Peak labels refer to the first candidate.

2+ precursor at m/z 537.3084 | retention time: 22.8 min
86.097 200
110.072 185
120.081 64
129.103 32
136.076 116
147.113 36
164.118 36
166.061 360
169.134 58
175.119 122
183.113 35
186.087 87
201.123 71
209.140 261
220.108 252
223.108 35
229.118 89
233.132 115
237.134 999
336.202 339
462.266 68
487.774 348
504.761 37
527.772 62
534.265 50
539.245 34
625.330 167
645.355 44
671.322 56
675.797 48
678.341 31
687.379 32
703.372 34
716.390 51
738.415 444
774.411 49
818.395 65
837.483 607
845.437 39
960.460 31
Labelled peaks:
y(1) +R: 175.119
y(4) +SSI: 462.266
y(5) +Y: 625.330
y(6) +L: 738.415
y(7) +V: 837.483
y(8)++ +H: 487.774
b(2) +VH: 237.134
b(3) +V: 336.202
a(2): 209.140
int(SI-H2O): 183.113
int(SI): 201.123
immonium L/I: 86.097
immonium H: 110.072
immonium Y: 136.076
Plausible peptides:
1. VHVLYSSIR, 99%
Mods: none | Calculated mass: 1072.6029 Da | Matched intensity: 68% | Cleavages seen: 6 of 8 | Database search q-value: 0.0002 | From protein: Thioredoxin domain-containing protein 17 (PSYICH_LOCUS2446, A0A9P0G9C1) | Position in protein: 44-52 | Protein's organism: Psylliodes chrysocephalus | Precursor neutral mass: 1072.602 Da | Order not shown by the fragments: S6-I8

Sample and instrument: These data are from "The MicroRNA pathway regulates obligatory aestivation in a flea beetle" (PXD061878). Material from Psylliodes chrysocephalus was analysed. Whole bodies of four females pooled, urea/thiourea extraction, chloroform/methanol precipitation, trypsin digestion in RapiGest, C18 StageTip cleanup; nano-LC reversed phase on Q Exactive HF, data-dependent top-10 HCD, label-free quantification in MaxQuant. Sample details: material: whole body, adult females (pool of 4). Proteins were proteolysed with trypsin. MS/MS fragmentation: HCD.